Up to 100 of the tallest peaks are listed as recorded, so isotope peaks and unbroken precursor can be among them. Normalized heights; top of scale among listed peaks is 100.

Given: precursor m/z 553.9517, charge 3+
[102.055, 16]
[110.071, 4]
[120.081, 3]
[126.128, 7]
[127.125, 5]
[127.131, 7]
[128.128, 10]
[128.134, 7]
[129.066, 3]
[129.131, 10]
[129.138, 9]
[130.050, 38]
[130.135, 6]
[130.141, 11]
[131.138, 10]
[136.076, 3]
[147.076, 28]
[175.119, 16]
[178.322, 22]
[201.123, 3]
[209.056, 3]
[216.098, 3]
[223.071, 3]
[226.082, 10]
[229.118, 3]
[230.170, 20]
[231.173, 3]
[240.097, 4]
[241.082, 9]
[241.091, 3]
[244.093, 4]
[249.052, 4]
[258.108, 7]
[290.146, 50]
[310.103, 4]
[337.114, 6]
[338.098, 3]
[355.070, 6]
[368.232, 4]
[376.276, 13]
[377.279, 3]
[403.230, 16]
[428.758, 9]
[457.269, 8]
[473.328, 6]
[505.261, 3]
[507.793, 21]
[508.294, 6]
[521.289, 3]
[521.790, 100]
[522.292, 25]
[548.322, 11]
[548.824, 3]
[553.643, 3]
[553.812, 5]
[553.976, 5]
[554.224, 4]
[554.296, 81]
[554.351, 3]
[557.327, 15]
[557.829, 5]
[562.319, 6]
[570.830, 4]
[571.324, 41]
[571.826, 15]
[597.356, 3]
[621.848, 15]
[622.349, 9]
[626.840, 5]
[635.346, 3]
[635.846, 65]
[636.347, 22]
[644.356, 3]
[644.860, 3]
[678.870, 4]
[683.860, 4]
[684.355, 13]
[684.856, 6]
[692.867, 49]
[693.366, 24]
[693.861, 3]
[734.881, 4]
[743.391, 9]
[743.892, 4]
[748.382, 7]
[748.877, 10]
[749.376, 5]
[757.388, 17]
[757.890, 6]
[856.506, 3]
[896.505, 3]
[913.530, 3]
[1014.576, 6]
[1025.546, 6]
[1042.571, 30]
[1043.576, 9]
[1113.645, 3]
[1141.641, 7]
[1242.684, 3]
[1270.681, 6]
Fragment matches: y1 +Q = 147.076, b5 = 856.506, b5 2+ = 428.758, b6 +G = 913.530, b6 2+ = 457.269, b7 +E = 1042.571, b7 2+ = 521.790, b8 +V = 1141.641, b8 2+ = 571.324, b9 +E = 1270.681, b9 2+ = 635.846, b10 2+ +N = 692.867, b11 2+ +E = 757.388, y1-H2O = 129.066, y2-H2O = 258.108, b3-NH3 = 597.356, b6-NH3 = 896.505, b7-NH3 = 1025.546, b8-H2O 2+ = 562.319, b9-H2O 2+ = 626.840, b10-H2O 2+ = 683.860, b10-NH3 2+ = 684.355, b11-H2O 2+ = 748.382, b11-NH3 2+ = 748.877, a7 = 1014.576, a8 = 1113.645, a9 = 1242.684, EV-CO internal = 201.123, EN-CO internal = 216.098, EN-H2O internal = 226.082, EV internal = 229.118, EN internal = 244.093, E immonium = 102.055, cleaved tag = 230.170, reporter ion = 126.128, reporter ion = 127.125, reporter ion = 127.131, reporter ion = 128.128, reporter ion = 128.134, reporter ion = 129.131, reporter ion = 129.138, reporter ion = 130.135, reporter ion = 130.141, reporter ion = 131.138, cleaved tag iso1 = 231.173, b7 2+ iso1 = 522.292, b8 2+ iso1 = 571.826, b9 2+ iso1 = 636.347, b10-NH3 2+ iso1 = 684.856, b10 2+ iso1 = 693.366, b10 2+ iso2 = 693.861, b11-NH3 2+ iso1 = 749.376, b11 2+ iso1 = 757.890, b7 iso1 = 1043.576
Candidate peptides: {"[TMT6plex]-VRELEGEVENEQ": "99%"}
Modified residues: a TMT 6/10/11-plex tag on the N-terminus; Calculated mass: 1658.8314 Da; Precursor mass error: +1.1 ppm; Explained intensity: 61%; Bond coverage: 7 of 11; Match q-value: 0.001; Termini: one end was not made by the enzyme; Residues the ladder does not order: V1-E5

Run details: Derived from Mus musculus. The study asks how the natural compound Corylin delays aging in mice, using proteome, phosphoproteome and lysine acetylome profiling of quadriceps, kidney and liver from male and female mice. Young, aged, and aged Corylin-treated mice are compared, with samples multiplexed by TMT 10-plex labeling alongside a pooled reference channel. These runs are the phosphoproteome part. Recorded for this sample: strain: C57BL/6J; material: quadriceps muscle; extract: TiO2 phosphopeptide enrichment (acetyl-lysine flow-through); sex: male; mixed groups: young, aged, aged + Corylin, pooled reference. Digestion was done with trypsin. Acquisition was done on Orbitrap Fusion Lumos.